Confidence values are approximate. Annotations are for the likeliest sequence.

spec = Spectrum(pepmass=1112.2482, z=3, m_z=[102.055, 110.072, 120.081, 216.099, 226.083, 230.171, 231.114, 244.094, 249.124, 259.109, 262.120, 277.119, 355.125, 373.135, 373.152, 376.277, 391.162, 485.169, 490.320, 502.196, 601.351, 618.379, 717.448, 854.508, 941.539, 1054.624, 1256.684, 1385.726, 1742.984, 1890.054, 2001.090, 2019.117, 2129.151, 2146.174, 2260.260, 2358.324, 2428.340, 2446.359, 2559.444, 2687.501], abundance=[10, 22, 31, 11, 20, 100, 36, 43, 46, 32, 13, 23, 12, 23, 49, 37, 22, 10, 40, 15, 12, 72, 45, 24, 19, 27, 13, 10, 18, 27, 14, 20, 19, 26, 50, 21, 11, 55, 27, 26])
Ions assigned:
* 376.277 = y1
* 490.320 = y2
* 618.379 = y3
* 717.448 = y4
* 854.508 = y5
* 941.539 = y6
* 1054.624 = y7
* 1256.684 = y9
* 1385.726 = y10
* 1742.984 = y11
* 1890.054 = y12
* 2146.174 = y14
* 2358.324 = y16
* 277.119 = b2
* 391.162 = b3
* 601.351 = y3-NH3
* 2001.090 = y13-NH3
* 2129.151 = y14-NH3
* 2428.340 = y17-NH3
* 259.109 = b2-H2O
* 373.152 = b3-H2O
* 502.196 = b4-H2O
* 102.055 = a1
* 249.124 = a2
* 216.099 = int. NE-CO
* 226.083 = int. NE-H2O
* 244.094 = int. NE
* 262.120 = int. FN
* 355.125 = int. NEE-H2O
* 373.135 = int. NEE
* 110.072 = immonium H
* 120.081 = immonium F
* 230.171 = cleaved tag
Interpretation: EFNEEGALSVLQQFK[TMT6plex]ESDLSHVQNK[TMT6plex]
Confidence: very strong, 99%
Molecular formula: C141[13C]8H234N36[15N]2O48
Calculated monoisotopic mass: 3333.7247 Da
Share of listed intensity explained: 80%
Bond coverage: 15 of 24
From protein: Heterogeneous nuclear ribonucleoprotein R (HNRNPR, O43390)
Location: 70-94
Organism: Homo sapiens
Order taken from the database: E1-F2, E4-S9, V10-L11, S17-D18

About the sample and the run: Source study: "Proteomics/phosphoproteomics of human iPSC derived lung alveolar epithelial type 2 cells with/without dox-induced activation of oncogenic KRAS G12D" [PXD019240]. The analysed material came from Homo sapiens. Sample details: strain: iPSC line with NKX2-1 GFP and SFTPC tdTomato reporters; material: iPSC-derived alveolar epithelial type 2 cells; genotype: doxycycline-inducible KRAS G12D in AAVS1; extract: whole proteome; tmt mix: doxycycline vs vehicle. Digestion: trypsin. Recorded on Q Exactive HF-X. Multiply charged fragments may be listed at their singly charged m/z, since the data were charge-deconvoluted.